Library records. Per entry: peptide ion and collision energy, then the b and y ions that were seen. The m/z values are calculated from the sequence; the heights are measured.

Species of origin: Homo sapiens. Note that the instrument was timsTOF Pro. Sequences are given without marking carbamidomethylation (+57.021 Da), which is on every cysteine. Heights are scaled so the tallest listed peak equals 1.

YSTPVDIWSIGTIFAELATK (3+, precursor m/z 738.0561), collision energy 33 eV
1250.699	0.288 = y12+
1163.667	0.529 = y11+
1050.583	0.747 = y10+
962.462	0.335 = b8+
931.009	0.247 = y17++
892.514	0.694 = y8+
779.430	0.453 = y7+
776.383	0.288 = b7+
663.298	0.571 = b6+
632.361	1.000 = y6+
625.853	0.465 = y12++
561.324	0.588 = y5+
548.271	0.118 = b5+
497.284	0.682 = y9++
432.282	0.906 = y4+
319.198	0.765 = y3+
248.160	0.388 = y2+

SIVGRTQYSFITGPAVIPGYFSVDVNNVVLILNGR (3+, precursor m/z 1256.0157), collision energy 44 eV
1314.231	0.843 = y25++
1257.689	1.000 = y24++
1221.147	0.598 = b23++
988.534	0.833 = y18++
742.421	0.667 = b7+

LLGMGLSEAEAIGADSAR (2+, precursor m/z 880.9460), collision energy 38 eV
1346.655	0.482 = y14+
1176.549	0.317 = y12+
1089.517	0.374 = y11+
1072.534	0.468 = b11+
960.474	0.597 = y10+
889.437	0.604 = y9+
872.455	0.453 = b9+
801.417	0.309 = b8+
760.395	0.792 = y8+
689.358	0.676 = y7+
585.343	1.000 = b6+
576.274	0.345 = y6+
472.259	0.741 = b5+
448.215	0.676 = y4+
333.188	0.871 = y3+
284.197	0.381 = b3+

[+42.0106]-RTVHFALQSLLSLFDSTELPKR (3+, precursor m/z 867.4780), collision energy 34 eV
1151.134	0.335 = y20++
1149.610	0.551 = b20++
1092.568	0.413 = y9+
867.484	1.000 = b7+
867.475	0.611 = y15++
828.467	0.425 = b14++
399.235	0.725 = b3+
300.167	0.359 = b2+

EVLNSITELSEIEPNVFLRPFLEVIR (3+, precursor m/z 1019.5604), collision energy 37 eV
1414.781	0.347 = y24++
1257.702	0.467 = y21++
1201.160	0.560 = y20++
1150.636	0.500 = y19++
1086.568	0.513 = b10+
1086.115	0.513 = y18++
999.536	0.347 = b9+
986.057	0.640 = y16++
921.535	0.667 = y15++
886.452	0.073 = b8+
873.519	0.613 = y7+
864.993	1.000 = y14++
800.472	0.533 = y13++
757.409	0.473 = b7+
656.361	0.793 = b6+
645.390	0.393 = y10++
543.277	0.640 = b5+
456.245	0.713 = b4+
342.202	0.493 = b3+
229.118	0.993 = b2+

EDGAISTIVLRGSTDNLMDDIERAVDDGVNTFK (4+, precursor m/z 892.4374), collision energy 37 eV
1065.521	0.729 = y10+
912.925	0.477 = y16++
789.892	0.776 = y14++
780.389	0.153 = y7+
665.362	0.388 = y6+
608.340	0.288 = y5+
373.135	1.000 = b4+
302.098	0.776 = b3+

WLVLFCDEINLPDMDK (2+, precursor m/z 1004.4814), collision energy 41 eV
1403.703	0.255 = b11+
1349.571	0.319 = y11+
1189.541	0.356 = y10+
1074.514	0.343 = y9+
1063.492	0.449 = b8+
945.471	0.310 = y8+
832.387	0.310 = y7+
819.422	0.787 = b6+
718.344	0.347 = y6+
659.392	0.352 = b5+
605.260	0.444 = y5+
512.323	0.417 = b4+
508.207	0.477 = y4+
399.239	0.241 = b3+
300.171	1.000 = b2+
262.140	0.472 = y2+

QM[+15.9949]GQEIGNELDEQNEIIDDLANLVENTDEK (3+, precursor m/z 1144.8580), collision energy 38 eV
1215.580	1.000 = y21++
1116.499	0.320 = b10+
1061.511	0.150 = y9+
947.468	0.549 = y8+
735.316	0.667 = y6+
391.182	0.490 = y3+

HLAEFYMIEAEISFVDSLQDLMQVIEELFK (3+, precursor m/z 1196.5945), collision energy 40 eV
1495.743	0.294 = y25++
1405.674	0.473 = b24++
1364.713	0.062 = y11+
1071.045	0.548 = y18++
1005.562	0.212 = y8+
1005.486	0.329 = b8+
892.402	0.521 = b7+
890.934	0.568 = b15++
877.503	0.425 = y7+
778.435	0.767 = y6+
767.866	0.884 = b13++
761.362	0.343 = b6+
724.350	0.644 = b12++
667.808	0.548 = b11++
665.350	0.205 = y5+
598.298	0.473 = b5+
536.308	1.000 = y4+
503.284	0.555 = y8++
294.181	0.596 = y2+